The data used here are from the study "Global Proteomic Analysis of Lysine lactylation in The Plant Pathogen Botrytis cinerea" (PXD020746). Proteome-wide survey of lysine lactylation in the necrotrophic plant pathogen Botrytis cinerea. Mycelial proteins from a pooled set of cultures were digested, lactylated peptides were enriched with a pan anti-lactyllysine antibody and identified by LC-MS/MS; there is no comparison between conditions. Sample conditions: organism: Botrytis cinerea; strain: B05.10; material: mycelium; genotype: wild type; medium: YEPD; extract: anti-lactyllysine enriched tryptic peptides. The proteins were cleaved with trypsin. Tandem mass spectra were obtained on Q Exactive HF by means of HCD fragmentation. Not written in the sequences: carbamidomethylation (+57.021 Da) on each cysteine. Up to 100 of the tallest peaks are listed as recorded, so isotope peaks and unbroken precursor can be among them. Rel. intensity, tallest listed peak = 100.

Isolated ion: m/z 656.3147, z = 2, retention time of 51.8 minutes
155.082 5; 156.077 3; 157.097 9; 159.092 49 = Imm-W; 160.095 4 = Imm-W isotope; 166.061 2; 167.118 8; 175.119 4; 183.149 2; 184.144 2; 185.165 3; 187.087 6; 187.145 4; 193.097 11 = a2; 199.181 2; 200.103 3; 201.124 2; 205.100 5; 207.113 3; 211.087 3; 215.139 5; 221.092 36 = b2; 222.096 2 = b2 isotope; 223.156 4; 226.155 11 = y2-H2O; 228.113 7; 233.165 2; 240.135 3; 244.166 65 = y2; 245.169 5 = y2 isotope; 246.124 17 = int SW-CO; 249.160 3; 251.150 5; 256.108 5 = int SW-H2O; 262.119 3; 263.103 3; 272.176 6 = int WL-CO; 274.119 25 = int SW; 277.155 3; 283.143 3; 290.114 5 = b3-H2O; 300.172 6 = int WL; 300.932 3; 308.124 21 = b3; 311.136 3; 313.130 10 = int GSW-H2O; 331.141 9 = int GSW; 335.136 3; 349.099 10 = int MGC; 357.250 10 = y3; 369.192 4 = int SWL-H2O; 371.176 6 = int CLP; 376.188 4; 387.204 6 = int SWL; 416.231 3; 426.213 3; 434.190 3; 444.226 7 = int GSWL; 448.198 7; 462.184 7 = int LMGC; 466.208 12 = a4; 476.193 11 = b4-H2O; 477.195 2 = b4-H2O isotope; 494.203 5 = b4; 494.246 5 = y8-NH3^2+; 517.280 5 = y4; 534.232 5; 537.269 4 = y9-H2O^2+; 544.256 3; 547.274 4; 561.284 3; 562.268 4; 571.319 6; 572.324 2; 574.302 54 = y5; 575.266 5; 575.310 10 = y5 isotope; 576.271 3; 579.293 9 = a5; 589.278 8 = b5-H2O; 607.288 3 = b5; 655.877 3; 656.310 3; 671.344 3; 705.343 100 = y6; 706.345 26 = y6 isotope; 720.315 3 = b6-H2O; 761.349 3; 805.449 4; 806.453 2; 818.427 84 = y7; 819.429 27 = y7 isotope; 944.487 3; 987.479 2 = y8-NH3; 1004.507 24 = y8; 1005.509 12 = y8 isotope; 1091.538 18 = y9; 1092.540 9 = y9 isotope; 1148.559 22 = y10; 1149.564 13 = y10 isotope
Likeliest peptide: YGSWLMGCLPK (near certain)
Elemental formula: C60H90N14O15S2
Theoretical neutral mass: 1310.6152 Da
Backbone bonds with an ion: 9 of 10
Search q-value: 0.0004